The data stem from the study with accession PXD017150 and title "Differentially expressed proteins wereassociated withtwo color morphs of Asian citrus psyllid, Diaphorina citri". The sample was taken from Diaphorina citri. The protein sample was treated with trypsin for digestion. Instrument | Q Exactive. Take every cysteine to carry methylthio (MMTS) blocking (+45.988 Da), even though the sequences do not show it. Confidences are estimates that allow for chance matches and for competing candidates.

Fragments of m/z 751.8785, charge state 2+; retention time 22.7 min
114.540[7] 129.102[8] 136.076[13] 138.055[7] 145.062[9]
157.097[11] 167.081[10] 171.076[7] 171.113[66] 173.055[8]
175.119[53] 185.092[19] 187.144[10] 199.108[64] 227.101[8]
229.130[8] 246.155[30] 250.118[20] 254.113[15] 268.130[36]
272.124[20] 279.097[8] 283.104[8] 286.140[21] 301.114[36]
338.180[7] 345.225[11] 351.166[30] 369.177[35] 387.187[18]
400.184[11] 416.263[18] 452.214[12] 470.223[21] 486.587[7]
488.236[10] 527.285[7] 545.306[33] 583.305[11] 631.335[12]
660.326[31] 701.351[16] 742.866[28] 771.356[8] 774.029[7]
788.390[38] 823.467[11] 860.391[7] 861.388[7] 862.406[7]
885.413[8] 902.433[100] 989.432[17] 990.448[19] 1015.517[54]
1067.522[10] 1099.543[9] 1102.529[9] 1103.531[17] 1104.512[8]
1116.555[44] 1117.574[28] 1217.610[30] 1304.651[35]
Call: TPSTTLNQDEAVAR (0.99)
Modifications: none
Precursor mass error: +3.5 ppm
Intensity explained: 68%
Protein: Heat shock 70 kDa protein 4 (LOC103510885, A0A3Q0IWK1)
Residues: 362-375
Organism: Diaphorina citri
Precursor neutral mass: 1501.742 Da
Order not shown by the fragments: none
What each peak is: 157.097 is PS-CO internal | 167.081 is PS-H2O internal | 171.113 is a2 | 175.119 is y1 | 185.092 is PS internal | 199.108 is b2 | 229.130 is y2-NH3 | 246.155 is y2 | 268.130 is b3-H2O | 286.140 is b3 | 345.225 is y3 | 369.177 is b4-H2O | 387.187 is b4 | 416.263 is y4 | 470.223 is b5-H2O | 488.236 is b5 | 545.306 is y5 | 583.305 is b6-H2O | 660.326 is y6 | 701.351 is y13++ | 742.866 is p-H2O++ | 771.356 is y7-NH3 | 788.390 is y7 | 885.413 is y8-NH3 | 902.433 is y8 | 1015.517 is y9 | 1099.543 is y10-NH3 | 1116.555 is y10 | 1217.610 is y11 | 1304.651 is y12